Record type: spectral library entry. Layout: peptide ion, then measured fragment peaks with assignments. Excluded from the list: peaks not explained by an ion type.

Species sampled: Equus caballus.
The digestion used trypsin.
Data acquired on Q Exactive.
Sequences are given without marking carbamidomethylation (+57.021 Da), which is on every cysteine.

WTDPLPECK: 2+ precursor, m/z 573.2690
129.102   24 [y1-H2O]
130.086   2 [y1-NH3]
147.112   7 [y1]
159.091   80 [W immonium]
183.149   10 [internal-PL-CO]
211.144   3 [internal-PL]
213.087   2 [internal-DP]
227.102   10 [internal-PE]
260.139   11 [a2]
270.123   2 [b2-H2O]
288.133   9 [b2]
307.142   39 [y2]
372.191   2 [y6++]
385.151   2 [b3-H2O]
387.133   13 [internal-PEC]
403.160   2 [b3]
418.176   2 [y3-H2O]
436.185   3 [y3]
515.227   2 [y4-H2O]
533.238   100 [y4]
646.323   5 [y5]
743.374   48 [y6]
858.400   21 [y7]
959.448   14 [y8]
Chance of being right: 0.99